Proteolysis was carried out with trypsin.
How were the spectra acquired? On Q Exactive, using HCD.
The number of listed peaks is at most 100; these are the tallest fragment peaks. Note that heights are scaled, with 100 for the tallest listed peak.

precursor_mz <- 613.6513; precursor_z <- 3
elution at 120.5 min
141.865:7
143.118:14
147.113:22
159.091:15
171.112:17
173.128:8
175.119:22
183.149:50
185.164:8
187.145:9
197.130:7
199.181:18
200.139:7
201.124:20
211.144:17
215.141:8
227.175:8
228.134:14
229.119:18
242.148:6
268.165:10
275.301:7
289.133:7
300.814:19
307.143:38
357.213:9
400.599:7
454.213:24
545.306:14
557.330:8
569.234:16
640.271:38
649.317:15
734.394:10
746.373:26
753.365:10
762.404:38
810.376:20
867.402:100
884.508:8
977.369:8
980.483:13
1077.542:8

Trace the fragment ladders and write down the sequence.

The precursor at m/z 613.6513 with charge 3+ has a neutral mass of 1837.932 Da.

Here is the y series, read from the C-terminus and starting from water plus a proton (19.018):
y1 147.113: +128.095 = K
y2 307.143: +160.030 = C(+57.02)
y3 454.213: +147.070 = F
y4 569.234: +115.021 = D
y5 640.271: +71.037 = A
y6 753.365: +113.094 = L/I
y7 810.376: +57.011 = G
y8 867.402: +57.026 = G
y9 980.483: +113.081 = L/I
y10 1077.542: +97.059 = P
MH+ exceeds the last y ion by 761.40, corresponding to a gap of unknown composition

Take a proton (1.007) as the start and read the b series from the N-terminus:
b2 229.119: +228.112 = a mass that would fit D + L/I, or E + V, or M + P
b3 357.213: +128.094 = K
b5 649.317: +292.104 = a mass that would fit E + Y
b6 762.404: +113.087 = L/I

What the steps support is [gap 228.112]K[gap 292.104]LPLGGLADFC[Carbamidomethyl]K; they leave the rest open. L is written for L/I.

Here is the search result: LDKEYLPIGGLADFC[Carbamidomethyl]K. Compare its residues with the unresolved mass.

- LD: calculated 228.111, observed 228.112
- EY: calculated 292.106, observed 292.104
The peptide's calculated mass is 1837.928 Da.

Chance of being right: 99%
Ions assigned:
IG-CO internal	143.118
y1	147.113
IG internal	171.112
LP-CO internal	183.149
a2	201.124
LP internal	211.144
IGG internal	228.134
b2	229.119
GLA internal	242.148
PIG internal	268.165
y2-H2O	289.133
y2	307.143
b3	357.213
y3	454.213
y4	569.234
y5	640.271
b5	649.317
y6	753.365
b6	762.404
y7	810.376
y8	867.402
y9	980.483
y10	1077.542